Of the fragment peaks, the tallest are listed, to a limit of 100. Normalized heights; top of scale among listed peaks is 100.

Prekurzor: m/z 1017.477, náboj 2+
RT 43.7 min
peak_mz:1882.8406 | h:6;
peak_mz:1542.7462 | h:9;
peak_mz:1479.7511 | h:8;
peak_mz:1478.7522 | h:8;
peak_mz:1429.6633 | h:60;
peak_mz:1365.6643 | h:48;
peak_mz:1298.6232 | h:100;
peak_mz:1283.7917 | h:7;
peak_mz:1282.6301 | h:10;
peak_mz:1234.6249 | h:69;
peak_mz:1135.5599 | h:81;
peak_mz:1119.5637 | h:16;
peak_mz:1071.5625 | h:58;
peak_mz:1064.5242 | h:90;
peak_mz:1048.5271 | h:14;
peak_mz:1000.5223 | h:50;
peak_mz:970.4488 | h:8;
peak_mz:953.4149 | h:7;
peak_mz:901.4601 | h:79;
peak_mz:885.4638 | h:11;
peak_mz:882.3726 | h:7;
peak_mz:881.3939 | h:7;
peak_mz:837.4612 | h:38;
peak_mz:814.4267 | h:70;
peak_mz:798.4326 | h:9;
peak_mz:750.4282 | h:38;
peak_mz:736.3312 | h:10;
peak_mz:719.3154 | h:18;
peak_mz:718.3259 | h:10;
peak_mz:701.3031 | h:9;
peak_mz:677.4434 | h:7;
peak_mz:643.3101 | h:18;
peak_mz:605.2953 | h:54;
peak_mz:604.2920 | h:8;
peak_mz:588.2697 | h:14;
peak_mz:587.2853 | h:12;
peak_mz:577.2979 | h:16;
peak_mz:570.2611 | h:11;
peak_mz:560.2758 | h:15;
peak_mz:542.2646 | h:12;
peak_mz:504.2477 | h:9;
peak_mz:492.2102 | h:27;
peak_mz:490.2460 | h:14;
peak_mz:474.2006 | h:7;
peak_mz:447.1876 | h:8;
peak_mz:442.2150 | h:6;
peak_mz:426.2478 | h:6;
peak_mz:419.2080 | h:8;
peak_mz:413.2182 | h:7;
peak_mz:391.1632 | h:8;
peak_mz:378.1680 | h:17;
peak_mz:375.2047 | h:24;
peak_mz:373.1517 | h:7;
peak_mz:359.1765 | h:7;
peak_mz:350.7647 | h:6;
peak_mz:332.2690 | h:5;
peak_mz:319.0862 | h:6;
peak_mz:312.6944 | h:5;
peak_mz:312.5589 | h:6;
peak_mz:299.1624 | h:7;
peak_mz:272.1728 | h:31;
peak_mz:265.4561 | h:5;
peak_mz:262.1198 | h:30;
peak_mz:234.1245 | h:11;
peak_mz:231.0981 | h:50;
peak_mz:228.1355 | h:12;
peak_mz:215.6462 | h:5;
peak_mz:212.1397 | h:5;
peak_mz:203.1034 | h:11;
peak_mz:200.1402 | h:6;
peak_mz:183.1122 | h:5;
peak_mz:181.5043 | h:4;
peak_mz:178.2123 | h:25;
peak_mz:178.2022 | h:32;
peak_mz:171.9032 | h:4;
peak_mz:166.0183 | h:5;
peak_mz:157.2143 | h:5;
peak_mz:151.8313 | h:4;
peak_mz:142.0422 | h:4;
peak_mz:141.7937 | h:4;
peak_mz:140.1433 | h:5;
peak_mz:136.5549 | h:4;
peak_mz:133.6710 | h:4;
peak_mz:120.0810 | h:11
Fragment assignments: 120.0810 [Imm-F], 200.1402 [internal NL-CO], 203.1034 [a2], 228.1355 [internal NL], 231.0981 [b2], 234.1245 [internal FN-CO], 262.1198 [internal FN], 272.1728 [y2], 359.1765 [internal NLM], 373.1517 [internal EFN-H2O], 375.2047 [internal FNL], 378.1680 [b3], 391.1632 [internal EFN], 419.2080 [y3], 426.2478 [y4-CH4SO], 474.2006 [b4-H2O], 490.2460 [y4], 492.2102 [b4], 504.2477 [internal EFNL], 577.2979 [a5], 587.2853 [b5-H2O], 588.2697 [b5-NH3], 604.2920 [y5], 605.2953 [b5], 718.3259 [b6-H2O], 719.3154 [b6-NH3], 736.3312 [b6], 750.4282 [y7-CH4SO], 814.4267 [y7], 837.4612 [y8-CH4SO], 881.3939 [b7-H2O], 882.3726 [b7-NH3], 901.4601 [y8], 953.4149 [b8-NH3], 1000.5223 [y9-CH4SO], 1064.5242 [y9], 1071.5625 [y10-CH4SO], 1135.5599 [y10], 1234.6249 [y11-CH4SO], 1298.6232 [y11], 1365.6643 [y12-CH4SO], 1429.6633 [y12], 1478.7522 [y13-CH4SO], 1479.7511 [y13-CH4SO isotope], 1542.7462 [y13]
Best candidate: TEFNLMYAYSPLNAM(+15.99)PR (secure)
Molecular formula: C91H136N22O27S2 | Matched intensity: 79% | Bonds covered: 13 of 16 | Organism: Homo sapiens | Precursor neutral mass: 2032.939 Da | Stretches of unproven order: T1-E2, P11-L12, P16-R17

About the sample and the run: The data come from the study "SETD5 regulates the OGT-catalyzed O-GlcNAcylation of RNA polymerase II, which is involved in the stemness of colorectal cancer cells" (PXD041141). Sample source (organism): Homo sapiens. Sample conditions: material: cells; genotype: overexpression of Flag-tagged SETD5 and OGT; treatment: Thiamet-G (OGA inhibitor); extract: anti-FLAG immunoprecipitation, SETD5 gel band in-gel tryptic digest. Proteolysis was carried out with trypsin. Spectra were recorded on Orbitrap Fusion Lumos using HCD fragmentation.